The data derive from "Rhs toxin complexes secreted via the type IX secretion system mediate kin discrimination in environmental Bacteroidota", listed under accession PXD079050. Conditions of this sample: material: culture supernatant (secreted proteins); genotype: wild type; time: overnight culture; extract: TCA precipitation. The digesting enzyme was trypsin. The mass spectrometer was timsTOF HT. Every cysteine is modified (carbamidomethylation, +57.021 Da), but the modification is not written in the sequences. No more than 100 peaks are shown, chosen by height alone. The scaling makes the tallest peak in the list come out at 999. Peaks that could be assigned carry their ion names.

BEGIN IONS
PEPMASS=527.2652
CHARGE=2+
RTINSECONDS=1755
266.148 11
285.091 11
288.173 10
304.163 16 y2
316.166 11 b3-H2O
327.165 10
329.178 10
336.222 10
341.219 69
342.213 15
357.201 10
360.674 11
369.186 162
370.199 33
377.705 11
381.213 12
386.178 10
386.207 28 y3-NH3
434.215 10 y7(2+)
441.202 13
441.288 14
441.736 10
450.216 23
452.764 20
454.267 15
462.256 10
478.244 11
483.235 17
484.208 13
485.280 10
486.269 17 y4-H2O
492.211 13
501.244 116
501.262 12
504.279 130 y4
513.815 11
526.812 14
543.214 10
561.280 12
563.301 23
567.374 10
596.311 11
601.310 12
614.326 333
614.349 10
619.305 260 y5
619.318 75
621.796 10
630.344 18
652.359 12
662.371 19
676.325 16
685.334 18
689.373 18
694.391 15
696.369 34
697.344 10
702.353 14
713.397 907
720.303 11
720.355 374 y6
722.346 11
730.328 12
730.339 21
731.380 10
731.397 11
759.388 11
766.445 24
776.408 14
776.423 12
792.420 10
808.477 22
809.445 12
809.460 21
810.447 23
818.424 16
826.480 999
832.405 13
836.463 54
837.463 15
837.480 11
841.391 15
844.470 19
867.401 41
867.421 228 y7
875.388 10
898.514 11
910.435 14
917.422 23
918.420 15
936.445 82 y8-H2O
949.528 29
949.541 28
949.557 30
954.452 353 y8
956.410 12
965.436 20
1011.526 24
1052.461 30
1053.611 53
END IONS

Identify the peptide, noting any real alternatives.
VSFTDTVER (99%)

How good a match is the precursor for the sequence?
The mass error is +1.9 ppm, as the calculated m/z is 527.2642.

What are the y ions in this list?
y2, y4, y5, y6, y7 and y8.